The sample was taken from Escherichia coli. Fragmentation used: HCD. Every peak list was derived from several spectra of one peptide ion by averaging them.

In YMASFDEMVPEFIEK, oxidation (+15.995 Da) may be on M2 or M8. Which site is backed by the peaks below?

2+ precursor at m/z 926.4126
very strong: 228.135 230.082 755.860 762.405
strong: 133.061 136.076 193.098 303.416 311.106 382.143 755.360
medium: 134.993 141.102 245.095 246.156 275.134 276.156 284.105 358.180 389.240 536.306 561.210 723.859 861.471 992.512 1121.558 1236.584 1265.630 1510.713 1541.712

The site turns out to be M2: YM[+15.9949]ASFDEMVPEFIEK. The observation of b2 at 311.106, b3 at 382.143 and y10 at 1236.584 is consistent with M2 and inconsistent with M8.

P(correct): 99%
Marked peaks:
m/z 276.156: y2
m/z 389.240: y3
m/z 536.306: y4
m/z 762.405: y6
m/z 861.471: y7
m/z 992.512: y8
m/z 1121.558: y9
m/z 1236.584: y10
m/z 1541.712: y13
m/z 311.106: b2
m/z 382.143: b3
m/z 136.076: imm(Y)